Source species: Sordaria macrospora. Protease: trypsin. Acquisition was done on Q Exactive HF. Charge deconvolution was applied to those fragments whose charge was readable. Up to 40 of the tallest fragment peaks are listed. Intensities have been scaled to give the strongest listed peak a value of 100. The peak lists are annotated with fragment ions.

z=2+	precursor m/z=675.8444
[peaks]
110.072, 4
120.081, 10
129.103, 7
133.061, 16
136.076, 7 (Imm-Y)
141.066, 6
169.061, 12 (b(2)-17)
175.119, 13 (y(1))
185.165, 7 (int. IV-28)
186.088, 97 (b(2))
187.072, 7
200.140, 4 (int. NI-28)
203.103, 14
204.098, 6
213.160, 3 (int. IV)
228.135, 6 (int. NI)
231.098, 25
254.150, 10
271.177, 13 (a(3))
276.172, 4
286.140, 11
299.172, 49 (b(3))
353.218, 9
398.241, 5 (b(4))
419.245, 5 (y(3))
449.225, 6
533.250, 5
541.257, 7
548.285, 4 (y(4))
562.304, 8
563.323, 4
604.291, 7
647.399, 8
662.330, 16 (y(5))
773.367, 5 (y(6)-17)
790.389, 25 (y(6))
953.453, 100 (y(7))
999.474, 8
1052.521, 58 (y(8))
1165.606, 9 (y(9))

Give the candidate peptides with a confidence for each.
ANIVYQNEMIR (99%)

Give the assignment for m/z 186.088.
mz=186.088; ion=b(2); description=the first 2 residues (AN), charge 1+

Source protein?
Eukaryotic translation initiation factor 3 subunit H (SMACR_03033, A0A8S8ZNR9), residues 82 to 92.

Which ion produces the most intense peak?
m/z 953.453 corresponds to y(7), i.e. the last 7 residues (YQNEMIR), charge 1+.